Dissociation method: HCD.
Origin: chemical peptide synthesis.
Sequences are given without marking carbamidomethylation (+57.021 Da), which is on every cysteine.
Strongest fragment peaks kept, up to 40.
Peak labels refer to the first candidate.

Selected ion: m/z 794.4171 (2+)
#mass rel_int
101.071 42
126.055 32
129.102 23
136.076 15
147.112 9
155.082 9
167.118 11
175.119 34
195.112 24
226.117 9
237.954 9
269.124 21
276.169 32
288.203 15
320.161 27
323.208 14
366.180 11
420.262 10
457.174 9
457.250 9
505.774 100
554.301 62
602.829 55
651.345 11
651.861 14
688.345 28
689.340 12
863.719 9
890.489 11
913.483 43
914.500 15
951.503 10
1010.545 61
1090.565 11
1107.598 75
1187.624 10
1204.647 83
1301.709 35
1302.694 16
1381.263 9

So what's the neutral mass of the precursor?
(m/z − 1.00728) × 2 = 1586.820 Da.

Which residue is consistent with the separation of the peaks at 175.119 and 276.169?
The difference is 101.050, which corresponds to threonine (T), residue mass 101.048.

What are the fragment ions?
175.119 -> y1, 276.169 -> y2, 688.345 -> y5, 913.483 -> y7, 457.250 -> y7^2+, 1010.545 -> y8, 505.774 -> y8^2+, 1107.598 -> y9, 554.301 -> y9^2+, 1204.647 -> y10, 602.829 -> y10^2+, 1301.709 -> y11, 651.345 -> y11^2+, 1090.565 -> y9-17, 1187.624 -> y10-17, 269.124 -> b3-18, 366.180 -> b4-18, 167.118 -> int. PP-28, 195.112 -> int. PP, 226.117 -> int. QP, 323.208 -> int. PPK, 420.262 -> int. PPPK, 101.071 -> Q immonium

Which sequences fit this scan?
ASQPPPPPKPWETR
Reliability: 0.99

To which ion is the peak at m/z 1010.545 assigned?
Ion y8 is the peak at m/z 1010.545: the last 8 residues (PPKPWETR), charge 1+.